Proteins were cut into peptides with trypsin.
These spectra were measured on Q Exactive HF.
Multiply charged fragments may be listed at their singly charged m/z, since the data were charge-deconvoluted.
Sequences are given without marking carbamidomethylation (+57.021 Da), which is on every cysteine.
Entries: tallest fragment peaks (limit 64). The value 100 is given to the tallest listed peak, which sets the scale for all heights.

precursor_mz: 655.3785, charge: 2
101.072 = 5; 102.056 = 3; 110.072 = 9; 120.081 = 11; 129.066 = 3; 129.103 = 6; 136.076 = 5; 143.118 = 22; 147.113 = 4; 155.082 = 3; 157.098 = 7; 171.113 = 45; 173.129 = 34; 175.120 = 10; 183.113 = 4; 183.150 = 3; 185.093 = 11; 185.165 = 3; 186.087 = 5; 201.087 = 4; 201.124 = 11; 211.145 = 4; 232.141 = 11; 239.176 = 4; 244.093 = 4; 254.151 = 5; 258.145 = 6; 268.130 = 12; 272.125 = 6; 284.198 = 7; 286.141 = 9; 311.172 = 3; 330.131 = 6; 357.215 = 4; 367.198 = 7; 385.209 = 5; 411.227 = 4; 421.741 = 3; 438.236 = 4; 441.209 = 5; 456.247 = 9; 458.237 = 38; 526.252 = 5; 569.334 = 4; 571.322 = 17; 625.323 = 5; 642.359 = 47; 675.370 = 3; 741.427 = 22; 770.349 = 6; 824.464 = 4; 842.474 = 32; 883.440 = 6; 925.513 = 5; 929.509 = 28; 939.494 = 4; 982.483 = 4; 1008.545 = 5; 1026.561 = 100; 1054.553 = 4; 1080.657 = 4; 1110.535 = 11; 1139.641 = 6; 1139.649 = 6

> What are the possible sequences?
AVLPSTVALPEGR 0.99

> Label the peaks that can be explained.
* 1026.561 = y10
* 642.359 = y6
* 171.113 = b2
* 458.237 = y4
* 173.129 = internal TV-CO
* 842.474 = y8
* 929.509 = y9
* 741.427 = y7
* 143.118 = a2
* 571.322 = y5
* 268.130 = internal PST-H2O
* 232.141 = y2
* 185.093 = internal PS
* 201.124 = internal TV
* 175.120 = y1
* 286.141 = internal PST
* 456.247 = internal PSTVA
* 157.098 = internal PS-CO
* 284.198 = b3
* 1139.641 = y11
* 441.209 = y4-NH3
* 1008.545 = y10-H2O
* 385.209 = internal PSTV
* 411.227 = internal ALPE
* 211.145 = internal LP
* 824.464 = y8-H2O
* 183.113 = internal TV-H2O
* 569.334 = b6
* 421.741 = y8^2
* 102.056 = imm E
* 183.150 = internal LP-CO

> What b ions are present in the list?
b2, b3 and b6.